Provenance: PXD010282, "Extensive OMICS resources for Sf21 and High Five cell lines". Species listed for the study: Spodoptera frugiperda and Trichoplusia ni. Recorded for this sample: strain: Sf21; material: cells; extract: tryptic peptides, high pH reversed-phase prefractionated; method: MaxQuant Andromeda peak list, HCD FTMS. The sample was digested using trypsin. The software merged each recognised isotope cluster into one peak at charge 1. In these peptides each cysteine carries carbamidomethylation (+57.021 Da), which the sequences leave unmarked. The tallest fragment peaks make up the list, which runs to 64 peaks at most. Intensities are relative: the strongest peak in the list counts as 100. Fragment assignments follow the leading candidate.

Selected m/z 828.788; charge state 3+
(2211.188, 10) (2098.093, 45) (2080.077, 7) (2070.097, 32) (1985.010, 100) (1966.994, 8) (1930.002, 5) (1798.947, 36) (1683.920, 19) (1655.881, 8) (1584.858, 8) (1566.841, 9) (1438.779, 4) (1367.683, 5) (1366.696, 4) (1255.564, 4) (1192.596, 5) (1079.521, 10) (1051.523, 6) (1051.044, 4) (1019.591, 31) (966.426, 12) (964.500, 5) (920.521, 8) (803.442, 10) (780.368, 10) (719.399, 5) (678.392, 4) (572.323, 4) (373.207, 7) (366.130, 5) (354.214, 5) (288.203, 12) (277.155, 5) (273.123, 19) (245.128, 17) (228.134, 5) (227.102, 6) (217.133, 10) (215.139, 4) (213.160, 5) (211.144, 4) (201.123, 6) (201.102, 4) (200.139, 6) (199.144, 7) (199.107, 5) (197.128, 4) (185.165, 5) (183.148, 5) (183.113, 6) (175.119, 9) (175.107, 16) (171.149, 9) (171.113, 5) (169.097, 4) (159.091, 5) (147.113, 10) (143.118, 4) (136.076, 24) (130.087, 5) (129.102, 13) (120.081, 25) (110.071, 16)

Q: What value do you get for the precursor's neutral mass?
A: Evaluating 3 × (m/z − 1.00728) gives 2483.342 Da.

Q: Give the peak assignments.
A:
y2 +VG	175.11
b4	354.21
b7 +PLN	678.39
b9 +LE	920.52
b10 +V	1019.59
b14^2+	719.40
b15 +F	1584.86
b16 +V	1683.92
b17 +D	1798.95
b18^2+ +E	964.50
b19 +G	1985.01
b20 +L	2098.09
b21 +L	2211.19
b2-NH3	169.10
b5-H2O^2+	217.13
b15-H2O	1566.84
b19-H2O	1966.99
b20-H2O	2080.08
a20	2070.10
int GL-CO	143.12
int GL	171.11
int VV-CO	171.15
int PL-CO	183.15
int LV-CO	185.17
int VP	197.13
int VV	199.14
int LN-CO	200.14
int PL	211.14
int LV	213.16
int LN	228.13
H immonium	110.07
F immonium	120.08

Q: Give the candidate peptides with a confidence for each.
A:
  KGPAPLNLEVPPHSFVDEGLLVVG - 0.99

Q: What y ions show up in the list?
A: y2.

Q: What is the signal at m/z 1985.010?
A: The signal at m/z 1985.010 is annotated b19: the first 19 residues (KGPAPLNLEVPPHSFVDEG), charge 1+.